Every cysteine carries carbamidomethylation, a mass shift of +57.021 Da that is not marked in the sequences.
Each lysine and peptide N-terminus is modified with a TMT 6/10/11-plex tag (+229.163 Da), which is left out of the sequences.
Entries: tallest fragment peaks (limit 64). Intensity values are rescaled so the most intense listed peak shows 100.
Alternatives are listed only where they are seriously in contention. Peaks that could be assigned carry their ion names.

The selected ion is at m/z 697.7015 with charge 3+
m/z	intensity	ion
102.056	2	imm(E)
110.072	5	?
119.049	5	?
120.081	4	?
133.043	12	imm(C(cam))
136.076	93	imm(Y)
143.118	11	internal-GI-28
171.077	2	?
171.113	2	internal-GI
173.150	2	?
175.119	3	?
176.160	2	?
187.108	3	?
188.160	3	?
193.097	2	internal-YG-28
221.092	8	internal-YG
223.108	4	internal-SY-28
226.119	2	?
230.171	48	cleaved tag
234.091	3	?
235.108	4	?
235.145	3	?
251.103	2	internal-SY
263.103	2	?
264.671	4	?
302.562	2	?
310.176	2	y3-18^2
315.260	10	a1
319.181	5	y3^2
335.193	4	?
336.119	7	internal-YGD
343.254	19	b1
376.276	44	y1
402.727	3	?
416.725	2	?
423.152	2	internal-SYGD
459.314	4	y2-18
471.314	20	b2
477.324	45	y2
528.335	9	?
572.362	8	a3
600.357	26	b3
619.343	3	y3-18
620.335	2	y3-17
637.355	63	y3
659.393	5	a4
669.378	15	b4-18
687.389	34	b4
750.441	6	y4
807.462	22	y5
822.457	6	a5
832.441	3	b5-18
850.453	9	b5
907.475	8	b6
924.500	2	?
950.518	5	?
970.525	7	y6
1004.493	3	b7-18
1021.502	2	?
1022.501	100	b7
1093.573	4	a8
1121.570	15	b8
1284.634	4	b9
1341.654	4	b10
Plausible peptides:
#1 IQESYGDVYGICTK: almost certain
Modified residues: only the fixed ones | Calculated monoisotopic mass: 2090.0760 Da | Explained intensity: 90% | Backbone bonds with an ion: 13 of 13 | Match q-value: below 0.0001 | Precursor neutral mass: 2090.083 Da

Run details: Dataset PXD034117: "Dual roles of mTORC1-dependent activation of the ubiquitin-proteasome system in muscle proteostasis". The sample comes from Mus musculus. Recorded for this sample: material: skeletal muscle. Enzymatic digestion was performed using trypsin. Data were collected on Q Exactive HF.